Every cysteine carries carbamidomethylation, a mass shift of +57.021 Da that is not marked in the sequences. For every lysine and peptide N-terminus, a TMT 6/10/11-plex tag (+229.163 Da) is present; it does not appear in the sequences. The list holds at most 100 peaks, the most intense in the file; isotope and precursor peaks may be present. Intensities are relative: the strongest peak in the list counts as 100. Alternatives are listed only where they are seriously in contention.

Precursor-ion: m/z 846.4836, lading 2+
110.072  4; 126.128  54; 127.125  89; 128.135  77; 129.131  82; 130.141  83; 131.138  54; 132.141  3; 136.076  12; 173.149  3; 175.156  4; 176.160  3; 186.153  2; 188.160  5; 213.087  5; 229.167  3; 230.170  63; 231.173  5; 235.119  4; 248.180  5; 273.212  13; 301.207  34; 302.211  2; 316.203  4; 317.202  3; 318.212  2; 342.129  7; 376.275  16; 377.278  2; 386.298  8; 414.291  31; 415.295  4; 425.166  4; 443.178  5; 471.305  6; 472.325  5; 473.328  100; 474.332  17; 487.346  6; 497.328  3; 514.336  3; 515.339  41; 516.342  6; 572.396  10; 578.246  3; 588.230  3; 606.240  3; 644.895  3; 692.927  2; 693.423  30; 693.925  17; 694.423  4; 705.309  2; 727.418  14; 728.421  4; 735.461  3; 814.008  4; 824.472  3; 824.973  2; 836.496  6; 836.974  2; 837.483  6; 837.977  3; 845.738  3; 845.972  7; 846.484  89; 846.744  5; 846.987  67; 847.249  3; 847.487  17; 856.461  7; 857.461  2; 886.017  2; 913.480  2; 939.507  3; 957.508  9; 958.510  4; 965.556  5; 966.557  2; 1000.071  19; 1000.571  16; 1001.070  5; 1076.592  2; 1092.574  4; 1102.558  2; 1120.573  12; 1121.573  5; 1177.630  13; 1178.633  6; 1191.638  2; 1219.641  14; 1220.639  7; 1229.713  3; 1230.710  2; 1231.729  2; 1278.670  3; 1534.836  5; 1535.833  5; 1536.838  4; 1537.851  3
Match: ALTPDETYVPK (0.99)
Molecular formula: C72[13C]8H128N14[15N]2O23; Monoisotopic mass: 1690.9547 Da; Mass error: -1.2 ppm; Explained intensity: 83%; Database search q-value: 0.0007; From protein: Albumin (ALB, P02769); Residues: 513-523; Protein's organism: Bos taurus; Observed mass: 1690.953 Da; Peptide ends: one end was not made by the enzyme; Order taken from the database: P4-D5
Fragment ions:
126.13 → reporter ion
127.13 → reporter ion
128.14 → reporter ion
129.13 → reporter ion
130.14 → reporter ion
131.14 → reporter ion
132.14 → reporter ion+i
136.08 → immonium Y
213.09 → internal PD
230.17 → intact tag
231.17 → intact tag+i
273.21 → a1
301.21 → b1
302.21 → b1+i
342.13 → internal PDE
376.28 → y1
377.28 → y1+i
386.30 → a2
414.29 → b2
415.30 → b2+i
443.18 → internal TPDE
473.33 → y2
474.33 → y2+i
487.35 → a3
497.33 → b3-H2O
515.34 → b3
516.34 → b3+i
572.40 → y3
606.24 → internal PDETY
705.31 → internal PDETYV
727.42 → b5
728.42 → b5+i
735.46 → y4
837.48 → parent-H2O(2+)
837.98 → parent-H2O(2+)+i
846.48 → parent(2+)
846.99 → parent(2+)+i
847.49 → parent(2+)+2i
856.46 → b6
857.46 → b6+i
957.51 → b7
958.51 → b7+i
965.56 → y6
966.56 → y6+i
1092.57 → a8
1102.56 → b8-H2O
1120.57 → b8
1121.57 → b8+i
1177.63 → y8
1178.63 → y8+i
1191.64 → a9
1219.64 → b9
1220.64 → b9+i
1278.67 → y9

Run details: Sample source (organism): Bos taurus. Experimental condition: material: serum. The digesting enzyme was trypsin. The instrument used was Q Exactive.